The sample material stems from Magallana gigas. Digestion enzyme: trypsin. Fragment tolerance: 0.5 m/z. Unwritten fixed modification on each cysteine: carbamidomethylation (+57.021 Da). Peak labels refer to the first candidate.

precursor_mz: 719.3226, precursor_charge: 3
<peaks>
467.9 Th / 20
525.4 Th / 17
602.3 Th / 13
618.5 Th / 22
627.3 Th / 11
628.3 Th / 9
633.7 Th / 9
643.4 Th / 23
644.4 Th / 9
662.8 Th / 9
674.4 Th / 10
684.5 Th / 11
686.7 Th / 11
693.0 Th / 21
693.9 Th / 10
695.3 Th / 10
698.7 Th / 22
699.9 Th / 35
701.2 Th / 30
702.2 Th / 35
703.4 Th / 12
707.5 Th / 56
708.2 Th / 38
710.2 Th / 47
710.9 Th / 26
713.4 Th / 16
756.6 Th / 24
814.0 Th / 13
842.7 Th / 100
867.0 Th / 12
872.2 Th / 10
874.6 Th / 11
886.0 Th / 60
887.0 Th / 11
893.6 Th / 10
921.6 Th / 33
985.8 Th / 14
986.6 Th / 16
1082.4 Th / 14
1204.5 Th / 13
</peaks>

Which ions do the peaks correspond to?
643.4 = y5; 467.9 = y7²⁺ +YK; 525.4 = y8²⁺ +D; 618.5 = y10²⁺ +AD; 699.9 = y11²⁺ +Y; 756.6 = y12²⁺ +L; 814.0 = y13²⁺ +D; 842.7 = y14²⁺ +G; 886.0 = y15²⁺ +S; 921.6 = y16²⁺ +A; 985.8 = y17²⁺ +E; 874.6 = b16²⁺; 627.3 = b7-H2O; 1204.5 = b12-H2O; 684.5 = b13-H2O²⁺; 713.4 = precursor-H2O³⁺; 644.4 = y5 M+1

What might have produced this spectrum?
QGEASGDLYADDYKSFAYR (prob. 0.99)